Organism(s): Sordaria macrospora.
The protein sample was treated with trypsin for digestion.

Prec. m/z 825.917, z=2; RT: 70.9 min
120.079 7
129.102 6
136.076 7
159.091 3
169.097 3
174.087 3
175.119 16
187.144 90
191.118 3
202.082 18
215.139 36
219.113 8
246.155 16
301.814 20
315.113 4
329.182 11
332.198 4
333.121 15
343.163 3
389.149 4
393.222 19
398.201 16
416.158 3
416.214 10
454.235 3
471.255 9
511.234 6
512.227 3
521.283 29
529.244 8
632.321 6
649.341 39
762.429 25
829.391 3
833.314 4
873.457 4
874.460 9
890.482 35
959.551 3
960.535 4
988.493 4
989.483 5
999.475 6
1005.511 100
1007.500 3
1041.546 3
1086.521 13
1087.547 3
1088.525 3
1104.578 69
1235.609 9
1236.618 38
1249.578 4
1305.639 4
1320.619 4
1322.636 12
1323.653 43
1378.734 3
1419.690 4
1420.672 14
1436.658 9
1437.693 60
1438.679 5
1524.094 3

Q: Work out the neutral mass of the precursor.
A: The value is 1649.819 Da, the product of (m/z − 1.00728) and 2.

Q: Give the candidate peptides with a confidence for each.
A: TINSMVDQLQQFAR, confident

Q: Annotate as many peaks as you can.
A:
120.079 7 immonium F
129.102 6 unassigned
136.076 7 unassigned
159.091 3 unassigned
169.097 3 unassigned
174.087 3 internal NS-28
175.119 16 y(1)
187.144 90 a(2)
191.118 3 internal FA-28
202.082 18 internal NS
215.139 36 b(2)
219.113 8 internal FA
246.155 16 y(2)
301.814 20 unassigned
315.113 4 internal NSM-18
329.182 11 b(3)
332.198 4 unassigned
333.121 15 internal NSM
343.163 3 internal VDQ
389.149 4 unassigned
393.222 19 y(3)
398.201 16 b(4)-18
416.158 3 unassigned
416.214 10 b(4)
454.235 3 unassigned
471.255 9 unassigned
511.234 6 unassigned
512.227 3 unassigned
521.283 29 y(4)
529.244 8 b(5)-18
632.321 6 y(5)-17
649.341 39 y(5)
762.429 25 y(6)
829.391 3 unassigned
833.314 4 unassigned
873.457 4 y(7)-17
874.460 9 unassigned
890.482 35 y(7)
959.551 3 unassigned
960.535 4 unassigned
988.493 4 y(8)-17
989.483 5 unassigned
999.475 6 unassigned
1005.511 100 y(8)
1007.500 3 unassigned
1041.546 3 unassigned
1086.521 13 unassigned
1087.547 3 y(9)-17
1088.525 3 unassigned
1104.578 69 y(9)
1235.609 9 y(10)
1236.618 38 unassigned
1249.578 4 unassigned
1305.639 4 unassigned
1320.619 4 unassigned
1322.636 12 y(11)
1323.653 43 unassigned
1378.734 3 unassigned
1419.690 4 unassigned
1420.672 14 unassigned
1436.658 9 unassigned
1437.693 60 unassigned
1438.679 5 unassigned
1524.094 3 unassigned

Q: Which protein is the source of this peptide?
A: histidine kinase (SMACR_00616, A0A8S8ZHC5), residues 404 to 417 (other genes whose proteins hold it: 1).

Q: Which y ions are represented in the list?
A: y1, y2, y3, y4, y5, y6, y7, y8, y9, y10 and y11.

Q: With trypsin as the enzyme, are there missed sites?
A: It has none.